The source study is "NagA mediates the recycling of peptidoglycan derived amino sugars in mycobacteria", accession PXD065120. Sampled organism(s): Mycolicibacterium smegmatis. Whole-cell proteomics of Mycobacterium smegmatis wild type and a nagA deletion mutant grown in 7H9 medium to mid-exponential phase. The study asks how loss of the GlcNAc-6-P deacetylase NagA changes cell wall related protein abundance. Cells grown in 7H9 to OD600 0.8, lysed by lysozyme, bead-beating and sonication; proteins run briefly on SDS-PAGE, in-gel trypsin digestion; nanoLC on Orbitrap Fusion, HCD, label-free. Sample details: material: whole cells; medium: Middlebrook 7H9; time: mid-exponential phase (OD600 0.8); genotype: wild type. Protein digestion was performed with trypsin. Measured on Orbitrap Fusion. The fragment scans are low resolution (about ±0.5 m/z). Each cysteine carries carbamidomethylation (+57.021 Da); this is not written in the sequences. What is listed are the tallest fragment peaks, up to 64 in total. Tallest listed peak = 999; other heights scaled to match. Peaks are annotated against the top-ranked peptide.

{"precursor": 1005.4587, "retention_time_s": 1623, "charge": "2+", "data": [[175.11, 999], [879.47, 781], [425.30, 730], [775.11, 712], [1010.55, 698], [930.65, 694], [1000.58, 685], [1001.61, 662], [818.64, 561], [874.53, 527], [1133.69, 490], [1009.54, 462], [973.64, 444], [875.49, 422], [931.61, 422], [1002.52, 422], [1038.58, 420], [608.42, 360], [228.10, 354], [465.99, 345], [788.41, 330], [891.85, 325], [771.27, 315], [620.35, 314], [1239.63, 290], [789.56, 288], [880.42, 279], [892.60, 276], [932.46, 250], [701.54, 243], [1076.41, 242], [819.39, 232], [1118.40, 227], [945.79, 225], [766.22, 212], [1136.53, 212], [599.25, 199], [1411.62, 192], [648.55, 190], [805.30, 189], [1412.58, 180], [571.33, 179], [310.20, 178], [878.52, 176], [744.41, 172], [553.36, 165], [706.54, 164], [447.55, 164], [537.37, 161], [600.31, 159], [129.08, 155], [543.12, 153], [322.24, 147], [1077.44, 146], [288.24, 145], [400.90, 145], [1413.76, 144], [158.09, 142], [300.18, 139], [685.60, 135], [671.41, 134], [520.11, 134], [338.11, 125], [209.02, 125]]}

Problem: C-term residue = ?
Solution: Arginine, symbol R.

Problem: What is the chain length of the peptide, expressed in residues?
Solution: The peptide is 17 residues long.

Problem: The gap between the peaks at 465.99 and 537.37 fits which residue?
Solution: A difference of 71.38 is observed; it matches alanine (A), residue mass 71.04.

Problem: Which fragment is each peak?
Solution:
m/z 175.11: y1
m/z 465.99: y3
m/z 537.37: y4
m/z 608.42: y5
m/z 874.53: y7
m/z 1076.41: y9
m/z 1239.63: y10
m/z 620.35: y10(2+)
m/z 1411.62: y12
m/z 706.54: y12(2+)
m/z 775.11: y13(2+)
m/z 818.64: y14(2+)
m/z 891.85: y15(2+)
m/z 228.10: b2
m/z 599.25: b5
m/z 771.27: b7
m/z 1136.53: b10
m/z 158.09: y1-17
m/z 1118.40: b10-18
m/z 571.33: a5
m/z 1077.44: y9 M+1
m/z 1412.58: y12 M+1

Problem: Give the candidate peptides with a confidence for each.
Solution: LNFSHGDYSDHEAAYKR
How sure: 99%